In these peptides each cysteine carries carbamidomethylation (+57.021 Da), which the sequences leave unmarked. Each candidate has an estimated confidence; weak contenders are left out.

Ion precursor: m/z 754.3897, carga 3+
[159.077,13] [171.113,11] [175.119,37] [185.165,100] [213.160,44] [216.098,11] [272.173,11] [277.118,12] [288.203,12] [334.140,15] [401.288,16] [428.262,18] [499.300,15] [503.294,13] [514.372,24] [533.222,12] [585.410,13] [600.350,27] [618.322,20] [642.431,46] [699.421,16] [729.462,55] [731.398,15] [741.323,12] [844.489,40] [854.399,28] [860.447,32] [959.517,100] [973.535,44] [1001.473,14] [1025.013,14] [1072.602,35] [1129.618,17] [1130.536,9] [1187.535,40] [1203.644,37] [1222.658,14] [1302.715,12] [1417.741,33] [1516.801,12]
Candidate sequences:
1. IVSTSQEVDVMVLEIDEAKR (0.90)
Mass error: -6.5 ppm | Backbone bonds with an ion: 11 of 19 | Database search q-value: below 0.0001 | Organism: Paracoccus denitrificans | Precursor neutral mass: 2260.147 Da
Matched peaks: 175.119 (y1), 185.165 (a2), 213.160 (b2), 216.098 (int SQ), 503.294 (y4), 618.322 (y5), 860.447 (y7), 973.535 (y8), 1025.013 (y18^2), 1072.602 (y9), 1203.644 (y10), 1302.715 (y11), 1417.741 (y12), 1516.801 (y13)

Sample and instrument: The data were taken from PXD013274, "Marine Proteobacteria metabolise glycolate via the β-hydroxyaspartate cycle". The biological source of the sample is Paracoccus denitrificans PD1222. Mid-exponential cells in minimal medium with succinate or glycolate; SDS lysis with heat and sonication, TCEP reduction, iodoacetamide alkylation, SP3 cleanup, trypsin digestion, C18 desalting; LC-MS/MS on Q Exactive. The sample: strain: PD1222; material: cells; time: mid-exponential phase; extract: SDS lysate, tryptic peptides (SP3). Proteins were subjected to digestion with trypsin. Spectra from Q Exactive.